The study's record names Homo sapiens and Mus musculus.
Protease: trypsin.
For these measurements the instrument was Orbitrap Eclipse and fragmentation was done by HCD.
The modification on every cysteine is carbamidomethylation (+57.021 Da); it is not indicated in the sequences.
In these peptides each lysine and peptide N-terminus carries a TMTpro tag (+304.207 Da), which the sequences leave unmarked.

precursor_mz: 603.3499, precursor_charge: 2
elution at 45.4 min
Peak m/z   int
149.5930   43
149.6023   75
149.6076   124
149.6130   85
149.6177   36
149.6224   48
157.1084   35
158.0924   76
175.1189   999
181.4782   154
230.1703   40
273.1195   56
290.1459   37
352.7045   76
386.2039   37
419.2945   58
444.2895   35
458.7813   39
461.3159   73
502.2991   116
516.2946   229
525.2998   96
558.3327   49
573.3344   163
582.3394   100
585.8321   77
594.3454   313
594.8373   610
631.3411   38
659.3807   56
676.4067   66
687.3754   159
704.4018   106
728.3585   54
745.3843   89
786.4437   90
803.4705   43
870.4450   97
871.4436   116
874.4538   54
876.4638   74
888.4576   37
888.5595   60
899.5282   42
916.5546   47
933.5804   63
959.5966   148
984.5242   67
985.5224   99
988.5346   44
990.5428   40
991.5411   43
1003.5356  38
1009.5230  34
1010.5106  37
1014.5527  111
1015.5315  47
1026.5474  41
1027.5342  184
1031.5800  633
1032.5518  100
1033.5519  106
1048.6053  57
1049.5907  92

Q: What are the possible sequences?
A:
- RNEVLDR [very strong, 99%]

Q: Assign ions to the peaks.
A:
- y1, 175.1189
- b6, 1031.5800
- parent-NH3^2+, 594.8373
- parent-H2O^2+, 594.3454
- b6^2+, 516.2946
- b3-NH3, 687.3754
- y4, 502.2991
- b6-NH3, 1014.5527
- b3, 704.4018
- b4-NH3, 786.4437
- y6, 745.3843
- y1-NH3, 158.0924
- b1, 461.3159
- a3, 676.4067
- a5, 888.5595
- y2-NH3, 273.1195
- y6-NH3, 728.3585
- b2-NH3, 558.3327
- b5, 916.5546
- b4, 803.4705
- b5-NH3, 899.5282
- b5^2+, 458.7813
- y5, 631.3411
- y3-NH3, 386.2039
- y2, 290.1459
- y1-H2O, 157.1084

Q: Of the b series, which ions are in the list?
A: b1, b3, b4, b5 and b6.

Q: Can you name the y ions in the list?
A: y1, y2, y4, y5 and y6.

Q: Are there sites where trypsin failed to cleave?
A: Uncut after R1; total 1.